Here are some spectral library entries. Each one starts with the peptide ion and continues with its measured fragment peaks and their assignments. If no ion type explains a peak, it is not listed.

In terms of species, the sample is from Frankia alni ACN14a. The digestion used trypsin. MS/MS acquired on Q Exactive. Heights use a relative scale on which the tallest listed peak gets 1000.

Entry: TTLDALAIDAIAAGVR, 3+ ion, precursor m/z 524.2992
115.087   60 internal-AA-CO
129.103   83 internal-GV-CO
143.082   51 internal-AA
157.097   71 internal-GV
157.134   184 internal-AL-CO
158.092   66 y1-NH3
159.076   56 internal-DA-CO
175.106   62 a2
175.121   306 y1
185.092   55 b2-H2O
185.129   165 internal-AL
187.073   70 internal-DA
201.123   49 internal-LD-CO
203.103   107 b2
229.118   176 internal-LD
256.165   48 internal-ALA
300.156   222 internal-LDA
314.183   64 y3-NH3
331.208   253 y3
402.246   469 y4
473.284   1000 y5
502.253   67 b5
586.369   297 y6
597.326   87 b6-H2O
615.340   105 b6
657.406   212 y7
668.362   111 b7-H2O
686.372   145 b7
772.433   385 y8
885.517   58 y9
Certainty: very strong, 99%

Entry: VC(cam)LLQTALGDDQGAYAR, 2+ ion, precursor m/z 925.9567
133.043   32 C(cam) immonium
136.076   28 Y immonium
175.119   154 y1
199.180   35 internal-LL-CO
212.103   36 internal-QT-H2O
227.175   50 internal-LL
230.113   36 internal-QT
232.112   77 a2
242.149   70 internal-LQ
246.127   92 internal-C(cam)L-CO
246.156   81 y2
260.106   773 b2
274.122   154 internal-C(cam)L
325.187   31 internal-LQT-H2O
343.196   32 internal-LQT
355.236   45 internal-LLQ
373.190   750 b3
387.205   150 internal-C(cam)LL
409.219   104 y3
480.253   42 y4
486.275   128 b4
515.265   72 internal-C(cam)LLQ
537.276   103 y5
614.337   41 b5
648.314   55 y6-NH3
665.336   459 y6
674.319   43 y13-H2O^2
715.375   33 b6
769.394   32 b7-NH3
780.363   325 y7
786.415   36 b7
895.391   143 y8
952.412   1000 y9
1065.496   672 y10
1136.533   565 y11
1219.579   43 y12-H2O
1237.580   832 y12
1347.630   114 y13-H2O
1348.617   283 y13-NH3
1365.640   457 y13
1478.724   281 y14
1591.811   136 y15
Certainty: very strong, 99%

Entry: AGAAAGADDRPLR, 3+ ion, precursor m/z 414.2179
86.097   504 L/I immonium
101.072   440 a2
112.087   117 R-NH3 immonium
129.066   692 b2
175.119   962 y1
200.103   627 b3
243.145   133 a4
271.142   122 b4
271.182   489 y4^2
328.696   749 y5^2
385.255   188 y3
450.238   667 y8^2
485.757   1000 y9^2
521.275   829 y10^2
524.331   130 y4-NH3
556.794   345 y11^2
585.305   545 y12^2
Certainty: very strong, 99%

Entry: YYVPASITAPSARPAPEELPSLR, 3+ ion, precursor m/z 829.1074
175.119   45 y1
197.128   11 internal-VP
238.119   38 internal-PAS-H2O
256.129   70 internal-PAS
268.166   11 internal-VPA
299.139   408 a2
327.134   428 b2
355.198   16 internal-VPAS
369.214   20 internal-PASI
426.200   32 b3
455.261   14 y4-NH3
470.260   13 internal-PASIT
472.288   19 y4
541.298   18 internal-PASITA
585.374   50 y5
687.374   73 y20^3
714.417   29 y6
760.416   231 y14^2
795.934   122 y15^2
846.458   332 y16^2
903.000   88 y17^2
940.517   13 y8
946.517   220 y18^2
973.528   11 y19-NH3^2
982.035   135 y19^2
1022.055   41 y20-NH3^2
1030.561   1000 y20^2
1080.093   81 y21^2
1108.598   38 y10
1161.634   10 y22^2
1502.806   22 y14-NH3
Certainty: very strong, 99%

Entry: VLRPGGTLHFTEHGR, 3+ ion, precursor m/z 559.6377
120.081   111 F immonium
157.108   19 y1-H2O
158.092   42 y1-NH3
175.119   253 y1
185.165   62 a2
212.103   38 internal-PGG
213.159   30 b2
232.140   62 y2
257.139   50 internal-HF-CO
285.133   71 internal-HF
352.171   36 y3-NH3
369.199   253 y3
369.260   100 b3
373.683   75 y6^2
433.206   60 y7-H2O^2
442.212   343 y7^2
466.277   363 b9^2
498.242   138 y4
539.816   60 b10^2
553.635   147 precursor-H2O^3
580.357   34 b6
582.262   34 y5-NH3
599.290   707 y5
653.411   62 a7
654.830   136 y12^2
663.394   89 b7-H2O
681.404   234 b7
724.363   47 y13-NH3^2
728.344   76 y6-H2O
729.336   68 y6-NH3
732.871   30 y13^2
746.358   1000 y6
766.494   539 a8
776.472   37 b8-H2O
794.489   931 b8
883.417   169 y7
903.551   31 a9
931.544   105 b9
Certainty: very strong, 99%